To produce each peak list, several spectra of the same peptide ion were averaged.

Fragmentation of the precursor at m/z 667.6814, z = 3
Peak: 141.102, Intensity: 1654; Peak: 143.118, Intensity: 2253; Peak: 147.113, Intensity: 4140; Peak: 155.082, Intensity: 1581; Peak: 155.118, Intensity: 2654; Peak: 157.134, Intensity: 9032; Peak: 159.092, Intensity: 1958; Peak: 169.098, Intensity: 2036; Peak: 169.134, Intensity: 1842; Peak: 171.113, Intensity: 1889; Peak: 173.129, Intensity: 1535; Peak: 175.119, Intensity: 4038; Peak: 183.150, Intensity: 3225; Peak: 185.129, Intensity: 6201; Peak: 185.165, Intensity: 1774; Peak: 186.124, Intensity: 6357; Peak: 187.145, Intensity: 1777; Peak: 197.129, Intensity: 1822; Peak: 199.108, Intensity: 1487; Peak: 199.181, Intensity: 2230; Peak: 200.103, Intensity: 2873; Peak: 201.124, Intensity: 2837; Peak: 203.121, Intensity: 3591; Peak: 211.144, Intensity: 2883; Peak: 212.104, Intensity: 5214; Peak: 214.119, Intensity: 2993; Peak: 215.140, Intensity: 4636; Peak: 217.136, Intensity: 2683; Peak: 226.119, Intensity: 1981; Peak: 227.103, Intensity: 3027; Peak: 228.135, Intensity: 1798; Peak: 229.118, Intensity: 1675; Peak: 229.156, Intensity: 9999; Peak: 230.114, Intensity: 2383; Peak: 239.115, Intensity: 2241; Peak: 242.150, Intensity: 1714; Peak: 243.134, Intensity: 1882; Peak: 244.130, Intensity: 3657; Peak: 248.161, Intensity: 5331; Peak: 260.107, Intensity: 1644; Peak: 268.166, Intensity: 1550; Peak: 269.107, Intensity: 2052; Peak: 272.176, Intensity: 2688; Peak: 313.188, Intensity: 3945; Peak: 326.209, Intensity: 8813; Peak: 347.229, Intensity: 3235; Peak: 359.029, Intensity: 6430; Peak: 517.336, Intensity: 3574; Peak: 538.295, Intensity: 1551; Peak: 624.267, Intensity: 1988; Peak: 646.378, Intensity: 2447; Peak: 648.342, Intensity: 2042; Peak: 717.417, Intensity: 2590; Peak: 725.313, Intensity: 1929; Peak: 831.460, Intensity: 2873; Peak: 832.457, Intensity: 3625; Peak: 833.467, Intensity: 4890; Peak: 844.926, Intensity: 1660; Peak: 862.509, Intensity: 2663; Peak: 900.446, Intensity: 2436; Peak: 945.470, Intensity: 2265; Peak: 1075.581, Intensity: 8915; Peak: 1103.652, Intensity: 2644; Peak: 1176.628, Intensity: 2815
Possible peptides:
1. LAQMLMHTPFNAEGIVTK (99%)
Intensity explained: 31%
Bonds covered: 11 of 17
Order taken from the database: L1-A2, M4-H7, P9-F10, G14-I15
Marked peaks: 147.113 y1+, 157.134 a2+, 185.129 b2+, 248.161 y2+, 313.188 b3+, 347.229 y3+, 517.336 y5+, 538.295 y10++, 646.378 y6+, 648.342 y12-H2O++, 717.417 y7+, 831.460 y8+, 844.926 y15++, 900.446 y16-NH3++, 1075.581 y10+, 1176.628 y11+

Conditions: In terms of species, the sample is from Escherichia coli. The fragmentation method was HCD.